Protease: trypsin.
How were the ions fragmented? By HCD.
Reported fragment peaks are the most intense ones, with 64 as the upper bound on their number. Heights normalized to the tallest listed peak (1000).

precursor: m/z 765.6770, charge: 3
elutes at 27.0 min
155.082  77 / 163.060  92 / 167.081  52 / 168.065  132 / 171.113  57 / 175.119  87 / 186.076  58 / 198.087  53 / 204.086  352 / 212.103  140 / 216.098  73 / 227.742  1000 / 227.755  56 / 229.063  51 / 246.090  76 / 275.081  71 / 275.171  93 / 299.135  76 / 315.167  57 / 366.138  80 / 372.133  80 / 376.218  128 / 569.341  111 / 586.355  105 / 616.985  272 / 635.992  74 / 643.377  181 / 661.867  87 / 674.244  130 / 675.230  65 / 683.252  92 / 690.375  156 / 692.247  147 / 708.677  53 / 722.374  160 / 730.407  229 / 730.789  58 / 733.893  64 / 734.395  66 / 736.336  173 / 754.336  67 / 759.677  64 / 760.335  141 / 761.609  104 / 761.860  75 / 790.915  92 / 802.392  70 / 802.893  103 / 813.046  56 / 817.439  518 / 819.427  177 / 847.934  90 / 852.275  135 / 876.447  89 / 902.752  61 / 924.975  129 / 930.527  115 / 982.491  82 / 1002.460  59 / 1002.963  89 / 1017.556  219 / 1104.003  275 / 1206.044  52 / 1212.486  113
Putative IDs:
1) MNC[Carbamidomethyl]GTQC[Carbamidomethyl]PNSQSLSSGPLTQK 0.99
Modified residues: carbamidomethylation on C3 and carbamidomethylation on C7
Molecular formula: C90H151N29O35S3
Error: +0.1 ppm
Intensity explained: 31%
Bonds covered: 11 of 20
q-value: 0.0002
Neutral mass: 2294.009 Da
Interpreted peaks:
* 275.171 = y2
* 376.218 = y3
* 586.355 = y5
* 643.377 = y6
* 730.407 = y7
* 817.439 = y8
* 930.527 = y9
* 1017.556 = y10
* 722.374 = y14(2+)
* 802.392 = y15(2+)
* 246.090 = b2
* 692.247 = b6
* 852.275 = b7
* 229.063 = b2-NH3
* 759.677 = precursor-H2O(3+)
* 299.135 = int(PNS)
* 372.133 = int(C[Carbamidomethyl]PN)
* 802.893 = y15(2+) iso1